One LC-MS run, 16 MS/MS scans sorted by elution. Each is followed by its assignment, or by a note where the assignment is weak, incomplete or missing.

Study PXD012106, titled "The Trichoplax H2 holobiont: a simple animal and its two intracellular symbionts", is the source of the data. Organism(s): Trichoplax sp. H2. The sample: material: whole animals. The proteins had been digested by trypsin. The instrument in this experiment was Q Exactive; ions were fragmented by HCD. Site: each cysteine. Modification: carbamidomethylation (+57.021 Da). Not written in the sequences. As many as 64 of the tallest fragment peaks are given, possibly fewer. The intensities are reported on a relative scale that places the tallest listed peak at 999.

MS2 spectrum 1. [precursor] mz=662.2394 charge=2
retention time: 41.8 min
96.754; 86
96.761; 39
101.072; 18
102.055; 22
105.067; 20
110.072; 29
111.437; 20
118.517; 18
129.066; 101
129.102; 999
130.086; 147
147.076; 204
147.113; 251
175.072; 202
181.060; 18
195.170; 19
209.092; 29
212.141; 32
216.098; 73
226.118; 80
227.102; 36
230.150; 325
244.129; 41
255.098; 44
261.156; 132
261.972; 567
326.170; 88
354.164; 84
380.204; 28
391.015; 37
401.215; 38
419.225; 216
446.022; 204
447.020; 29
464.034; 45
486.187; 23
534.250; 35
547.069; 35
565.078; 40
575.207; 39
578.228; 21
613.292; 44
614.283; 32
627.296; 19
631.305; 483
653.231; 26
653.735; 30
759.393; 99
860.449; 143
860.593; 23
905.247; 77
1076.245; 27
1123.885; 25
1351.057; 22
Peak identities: nothing assigned
Interpretation: no reliable match

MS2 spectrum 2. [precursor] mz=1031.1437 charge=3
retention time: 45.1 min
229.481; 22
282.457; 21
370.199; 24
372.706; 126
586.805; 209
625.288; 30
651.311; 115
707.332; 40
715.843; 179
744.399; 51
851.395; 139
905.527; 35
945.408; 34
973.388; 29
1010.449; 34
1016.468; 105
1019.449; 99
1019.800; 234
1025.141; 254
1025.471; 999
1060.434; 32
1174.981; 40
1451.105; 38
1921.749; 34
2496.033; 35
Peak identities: nothing assigned
Interpretation: unassigned

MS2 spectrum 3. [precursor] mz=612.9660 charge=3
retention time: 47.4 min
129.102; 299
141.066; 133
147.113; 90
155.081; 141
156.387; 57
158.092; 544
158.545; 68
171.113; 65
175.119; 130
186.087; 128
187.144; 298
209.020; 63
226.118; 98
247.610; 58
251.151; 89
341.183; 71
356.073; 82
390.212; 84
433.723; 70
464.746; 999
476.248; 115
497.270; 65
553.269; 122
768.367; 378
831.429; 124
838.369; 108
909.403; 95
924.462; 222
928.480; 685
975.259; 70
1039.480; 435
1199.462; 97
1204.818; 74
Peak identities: 147.113 is y1+, 476.248 is y5+, 831.429 is y9+, 928.480 is y10+, 464.746 is y10++, 251.151 is b2+, 838.369 is b7+, 909.403 is b8+, 129.102 is y1-H2O+, 226.118 is internal-APG
Interpretation: IHDNQETAPGAQVNGSAK
Posterior probability: 90%

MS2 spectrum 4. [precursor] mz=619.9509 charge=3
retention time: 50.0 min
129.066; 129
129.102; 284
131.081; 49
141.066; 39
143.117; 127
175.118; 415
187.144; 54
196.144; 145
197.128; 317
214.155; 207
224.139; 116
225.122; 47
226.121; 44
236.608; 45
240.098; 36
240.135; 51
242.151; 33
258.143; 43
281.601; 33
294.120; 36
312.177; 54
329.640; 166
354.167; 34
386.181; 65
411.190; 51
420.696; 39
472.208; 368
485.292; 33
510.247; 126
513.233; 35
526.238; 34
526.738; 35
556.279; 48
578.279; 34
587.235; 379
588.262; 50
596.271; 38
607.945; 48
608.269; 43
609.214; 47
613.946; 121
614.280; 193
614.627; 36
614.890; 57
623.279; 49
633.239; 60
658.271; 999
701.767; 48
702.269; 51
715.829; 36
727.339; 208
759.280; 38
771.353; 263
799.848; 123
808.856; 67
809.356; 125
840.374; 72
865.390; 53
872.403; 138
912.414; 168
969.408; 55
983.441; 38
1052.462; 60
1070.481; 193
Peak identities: nothing assigned
Interpretation: unassigned

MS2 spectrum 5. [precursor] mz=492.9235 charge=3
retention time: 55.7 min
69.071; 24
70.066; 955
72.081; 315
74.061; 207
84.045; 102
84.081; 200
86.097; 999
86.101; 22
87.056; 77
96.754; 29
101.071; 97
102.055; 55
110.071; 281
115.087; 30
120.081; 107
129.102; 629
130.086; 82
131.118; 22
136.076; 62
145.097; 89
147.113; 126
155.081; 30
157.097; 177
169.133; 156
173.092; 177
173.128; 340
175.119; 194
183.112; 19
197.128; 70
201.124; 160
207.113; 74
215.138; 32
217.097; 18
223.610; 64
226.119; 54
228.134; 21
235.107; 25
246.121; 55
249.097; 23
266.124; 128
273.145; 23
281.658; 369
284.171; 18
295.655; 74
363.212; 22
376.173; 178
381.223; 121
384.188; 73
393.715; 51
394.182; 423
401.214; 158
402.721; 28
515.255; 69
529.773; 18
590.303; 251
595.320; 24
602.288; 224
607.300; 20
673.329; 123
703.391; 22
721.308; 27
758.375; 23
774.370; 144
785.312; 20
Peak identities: nothing assigned
Interpretation: not identified

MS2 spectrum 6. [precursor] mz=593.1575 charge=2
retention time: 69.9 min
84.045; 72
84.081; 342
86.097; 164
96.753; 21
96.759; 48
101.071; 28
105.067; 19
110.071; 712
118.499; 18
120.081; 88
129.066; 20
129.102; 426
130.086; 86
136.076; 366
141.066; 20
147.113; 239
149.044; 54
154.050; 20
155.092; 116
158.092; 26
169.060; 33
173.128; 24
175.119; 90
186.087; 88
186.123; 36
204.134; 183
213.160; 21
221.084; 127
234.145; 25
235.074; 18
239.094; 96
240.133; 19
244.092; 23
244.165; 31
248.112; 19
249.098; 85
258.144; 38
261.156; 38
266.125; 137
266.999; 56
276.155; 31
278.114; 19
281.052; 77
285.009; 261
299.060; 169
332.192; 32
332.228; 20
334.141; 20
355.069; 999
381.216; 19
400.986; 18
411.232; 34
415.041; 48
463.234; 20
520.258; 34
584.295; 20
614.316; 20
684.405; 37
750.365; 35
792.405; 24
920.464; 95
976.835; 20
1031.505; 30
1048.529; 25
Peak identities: nothing assigned
Interpretation: unassigned

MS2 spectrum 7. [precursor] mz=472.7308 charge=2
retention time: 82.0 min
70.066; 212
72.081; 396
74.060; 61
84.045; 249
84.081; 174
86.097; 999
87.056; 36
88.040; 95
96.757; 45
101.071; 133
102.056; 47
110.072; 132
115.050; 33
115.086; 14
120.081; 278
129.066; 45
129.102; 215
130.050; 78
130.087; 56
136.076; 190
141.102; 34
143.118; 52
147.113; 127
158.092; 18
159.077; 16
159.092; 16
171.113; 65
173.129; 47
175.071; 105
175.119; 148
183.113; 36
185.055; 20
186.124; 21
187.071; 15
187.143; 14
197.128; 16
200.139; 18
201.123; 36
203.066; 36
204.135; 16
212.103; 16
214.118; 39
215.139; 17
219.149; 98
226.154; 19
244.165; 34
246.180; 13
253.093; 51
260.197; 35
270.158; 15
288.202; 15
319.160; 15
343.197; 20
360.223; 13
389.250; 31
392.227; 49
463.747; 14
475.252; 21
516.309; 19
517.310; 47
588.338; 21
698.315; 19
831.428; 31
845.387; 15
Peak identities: 147.113 is y1+, 698.315 is y5+, 845.387 is y6+, 129.102 is y1-H2O+, 130.087 is y1-NH3+, 219.149 is a2+, 72.081 is immonium V, 84.045 is immonium E-H2O, 84.081 is immonium K-NH3, 101.071 is immonium Q, 102.056 is immonium E, 120.081 is immonium F
Interpretation: VFM(ox)QEFK
Posterior probability: 55%

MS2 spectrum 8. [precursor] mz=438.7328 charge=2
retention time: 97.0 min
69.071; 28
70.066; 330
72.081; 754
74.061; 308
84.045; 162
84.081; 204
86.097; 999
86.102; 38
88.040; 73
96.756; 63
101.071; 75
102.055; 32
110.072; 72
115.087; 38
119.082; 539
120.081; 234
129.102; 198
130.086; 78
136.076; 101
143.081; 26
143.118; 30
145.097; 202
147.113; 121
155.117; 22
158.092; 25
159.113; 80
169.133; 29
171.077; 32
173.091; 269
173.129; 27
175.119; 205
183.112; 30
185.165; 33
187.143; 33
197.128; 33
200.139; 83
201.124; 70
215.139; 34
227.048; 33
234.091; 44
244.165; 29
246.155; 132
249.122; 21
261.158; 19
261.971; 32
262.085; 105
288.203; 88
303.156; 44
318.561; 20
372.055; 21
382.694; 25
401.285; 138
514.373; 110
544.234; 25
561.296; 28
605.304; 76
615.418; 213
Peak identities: 175.119 is y1+, 246.155 is y2+, 605.304 is y5+, 303.156 is y5++, 173.091 is b2+, 158.092 is y1-NH3+, 74.061 is a1+, 145.097 is a2+, 244.165 is a3+, 70.066 is immonium P, 72.081 is immonium V, 88.040 is immonium D, 120.081 is immonium F
Interpretation: TAVPFDAR
Posterior probability: 40%

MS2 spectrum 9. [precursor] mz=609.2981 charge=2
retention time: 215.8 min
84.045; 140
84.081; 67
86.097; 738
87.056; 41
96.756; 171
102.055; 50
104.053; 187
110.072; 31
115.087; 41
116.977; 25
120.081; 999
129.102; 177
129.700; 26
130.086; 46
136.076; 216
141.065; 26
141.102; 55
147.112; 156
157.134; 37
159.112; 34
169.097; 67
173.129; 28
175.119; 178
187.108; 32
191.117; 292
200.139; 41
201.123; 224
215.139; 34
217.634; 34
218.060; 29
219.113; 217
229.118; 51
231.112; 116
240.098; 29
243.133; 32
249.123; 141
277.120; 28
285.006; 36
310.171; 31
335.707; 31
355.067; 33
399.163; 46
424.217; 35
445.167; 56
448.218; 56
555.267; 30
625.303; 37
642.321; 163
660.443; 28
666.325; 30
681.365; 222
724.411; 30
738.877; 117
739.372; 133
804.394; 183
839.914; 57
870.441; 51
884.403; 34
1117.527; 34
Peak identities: 147.112 is y1+, 310.171 is y2+, 424.217 is y3+, 642.321 is y5+, 870.441 is y7+, 277.120 is b2+, 129.102 is y1-H2O+, 130.086 is y1-NH3+, 625.303 is y5-NH3+, 445.167 is b4-H2O+, 102.055 is a1+, 249.123 is a2+, 191.117 is internal-FA-CO, 201.123 is internal-DI-CO, 219.113 is internal-FA, 229.118 is internal-DI, 84.045 is immonium E-H2O, 84.081 is immonium K-NH3, 86.097 is immonium L/I, 87.056 is immonium N, 120.081 is immonium F, 136.076 is immonium Y
Interpretation: EFADIAFNYK
Posterior probability: 65%

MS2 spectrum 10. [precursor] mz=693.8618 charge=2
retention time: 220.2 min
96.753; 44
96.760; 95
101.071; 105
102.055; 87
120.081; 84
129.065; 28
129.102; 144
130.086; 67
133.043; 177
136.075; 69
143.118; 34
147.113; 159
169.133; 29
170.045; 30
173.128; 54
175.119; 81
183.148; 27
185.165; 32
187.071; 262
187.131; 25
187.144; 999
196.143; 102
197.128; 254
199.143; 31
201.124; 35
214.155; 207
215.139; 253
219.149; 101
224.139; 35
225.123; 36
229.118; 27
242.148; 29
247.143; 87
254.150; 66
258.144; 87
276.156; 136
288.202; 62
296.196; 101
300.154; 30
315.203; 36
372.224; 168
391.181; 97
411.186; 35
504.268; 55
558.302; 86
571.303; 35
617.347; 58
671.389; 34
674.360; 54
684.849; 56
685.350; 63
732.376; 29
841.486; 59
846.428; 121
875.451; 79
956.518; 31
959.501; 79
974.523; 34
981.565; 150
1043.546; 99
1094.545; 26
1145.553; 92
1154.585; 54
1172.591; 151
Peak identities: nothing assigned
Interpretation: none found

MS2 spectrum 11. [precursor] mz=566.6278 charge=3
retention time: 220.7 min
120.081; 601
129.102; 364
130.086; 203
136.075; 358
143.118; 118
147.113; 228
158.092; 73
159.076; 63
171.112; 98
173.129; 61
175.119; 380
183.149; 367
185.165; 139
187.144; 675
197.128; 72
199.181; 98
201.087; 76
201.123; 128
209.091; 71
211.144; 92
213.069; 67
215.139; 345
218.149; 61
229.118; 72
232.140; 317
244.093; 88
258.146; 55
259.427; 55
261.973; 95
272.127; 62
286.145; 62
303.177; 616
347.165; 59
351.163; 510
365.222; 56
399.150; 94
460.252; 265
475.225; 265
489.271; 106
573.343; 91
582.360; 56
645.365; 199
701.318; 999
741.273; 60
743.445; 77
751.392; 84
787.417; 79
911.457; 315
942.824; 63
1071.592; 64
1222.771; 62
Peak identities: nothing assigned
Interpretation: no peptide assigned

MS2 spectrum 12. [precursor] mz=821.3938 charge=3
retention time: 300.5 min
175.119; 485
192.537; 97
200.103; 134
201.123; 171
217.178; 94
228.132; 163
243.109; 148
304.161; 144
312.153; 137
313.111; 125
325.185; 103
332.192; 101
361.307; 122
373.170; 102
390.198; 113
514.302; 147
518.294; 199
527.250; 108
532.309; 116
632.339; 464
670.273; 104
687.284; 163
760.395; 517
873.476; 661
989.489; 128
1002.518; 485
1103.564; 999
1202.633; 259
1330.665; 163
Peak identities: nothing assigned
Interpretation: no reliable match

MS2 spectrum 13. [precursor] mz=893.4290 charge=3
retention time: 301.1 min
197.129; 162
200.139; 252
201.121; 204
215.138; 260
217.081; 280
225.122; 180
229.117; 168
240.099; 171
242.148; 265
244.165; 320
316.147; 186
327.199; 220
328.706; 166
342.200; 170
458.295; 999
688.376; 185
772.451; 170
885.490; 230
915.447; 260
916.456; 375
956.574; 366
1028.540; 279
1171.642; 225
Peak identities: nothing assigned
Interpretation: unknown

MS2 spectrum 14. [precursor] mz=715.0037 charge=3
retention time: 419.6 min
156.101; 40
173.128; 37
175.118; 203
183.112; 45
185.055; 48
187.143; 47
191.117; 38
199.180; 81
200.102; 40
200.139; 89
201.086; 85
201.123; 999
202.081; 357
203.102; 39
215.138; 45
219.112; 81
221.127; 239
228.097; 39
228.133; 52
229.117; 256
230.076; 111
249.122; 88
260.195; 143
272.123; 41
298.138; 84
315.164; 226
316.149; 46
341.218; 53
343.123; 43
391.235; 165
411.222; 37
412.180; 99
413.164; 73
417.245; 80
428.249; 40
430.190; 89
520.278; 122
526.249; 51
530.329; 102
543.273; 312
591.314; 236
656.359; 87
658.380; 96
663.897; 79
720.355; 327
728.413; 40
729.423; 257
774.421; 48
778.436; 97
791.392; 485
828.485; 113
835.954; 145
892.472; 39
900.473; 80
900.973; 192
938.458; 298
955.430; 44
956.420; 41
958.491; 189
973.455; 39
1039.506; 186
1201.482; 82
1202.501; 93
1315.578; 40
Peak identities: nothing assigned
Interpretation: unassigned

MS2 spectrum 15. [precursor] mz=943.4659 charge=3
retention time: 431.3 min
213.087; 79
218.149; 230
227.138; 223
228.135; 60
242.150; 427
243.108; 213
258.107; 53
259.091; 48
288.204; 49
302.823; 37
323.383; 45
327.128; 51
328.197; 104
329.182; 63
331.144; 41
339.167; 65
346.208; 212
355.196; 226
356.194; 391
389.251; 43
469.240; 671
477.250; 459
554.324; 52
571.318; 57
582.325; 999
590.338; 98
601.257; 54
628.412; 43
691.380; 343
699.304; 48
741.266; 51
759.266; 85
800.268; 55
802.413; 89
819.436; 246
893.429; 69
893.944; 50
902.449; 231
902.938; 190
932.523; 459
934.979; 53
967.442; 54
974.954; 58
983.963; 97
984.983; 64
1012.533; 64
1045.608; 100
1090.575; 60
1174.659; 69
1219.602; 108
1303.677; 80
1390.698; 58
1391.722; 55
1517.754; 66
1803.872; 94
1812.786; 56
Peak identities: nothing assigned
Interpretation: no reliable match

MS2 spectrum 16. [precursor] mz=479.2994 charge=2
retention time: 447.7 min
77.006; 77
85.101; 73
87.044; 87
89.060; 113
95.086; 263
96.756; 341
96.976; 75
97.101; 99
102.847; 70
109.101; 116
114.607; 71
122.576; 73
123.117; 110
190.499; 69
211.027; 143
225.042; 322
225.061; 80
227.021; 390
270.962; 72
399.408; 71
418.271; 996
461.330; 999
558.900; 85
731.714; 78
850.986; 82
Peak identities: nothing assigned
Interpretation: unknown